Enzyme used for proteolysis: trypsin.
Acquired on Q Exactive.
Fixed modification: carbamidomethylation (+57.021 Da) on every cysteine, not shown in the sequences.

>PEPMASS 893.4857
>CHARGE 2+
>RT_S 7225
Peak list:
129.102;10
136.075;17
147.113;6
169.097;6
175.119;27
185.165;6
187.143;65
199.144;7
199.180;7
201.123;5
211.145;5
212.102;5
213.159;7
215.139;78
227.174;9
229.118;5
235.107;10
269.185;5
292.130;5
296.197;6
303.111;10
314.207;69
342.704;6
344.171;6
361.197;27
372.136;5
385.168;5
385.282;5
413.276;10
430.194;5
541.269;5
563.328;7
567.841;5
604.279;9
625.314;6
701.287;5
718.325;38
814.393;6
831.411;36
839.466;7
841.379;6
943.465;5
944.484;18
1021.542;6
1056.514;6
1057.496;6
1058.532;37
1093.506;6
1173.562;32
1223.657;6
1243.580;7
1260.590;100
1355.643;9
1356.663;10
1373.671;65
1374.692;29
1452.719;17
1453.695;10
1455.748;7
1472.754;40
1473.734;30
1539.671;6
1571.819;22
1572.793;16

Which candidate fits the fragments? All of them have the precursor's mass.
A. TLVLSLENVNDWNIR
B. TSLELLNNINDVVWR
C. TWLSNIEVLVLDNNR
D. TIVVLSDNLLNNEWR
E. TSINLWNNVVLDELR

D. In terms of matched b and y ions, the counts are 5 for A, 2 for B, 1 for C, 15 for D and 2 for E.

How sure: probable
Assigned peaks: 175.119 = y1, 361.197 = y2, 604.279 = y4, 718.325 = y5, 831.411 = y6, 944.484 = y7, 1058.532 = y8, 1173.562 = y9, 1260.590 = y10, 1373.671 = y11, 1472.754 = y12, 1571.819 = y13, 215.139 = b2, 314.207 = b3, 413.276 = b4, 344.171 = y2-NH3, 701.287 = y5-NH3, 814.393 = y6-NH3, 1243.580 = y10-NH3, 1356.663 = y11-NH3, 296.197 = b3-H2O, 187.143 = a2, 385.282 = a4, 185.165 = IV-CO internal, 199.144 = VV internal, 199.180 = LL-CO internal, 201.123 = LS internal, 213.159 = IV internal, 227.174 = LL internal, 430.194 = LSDN internal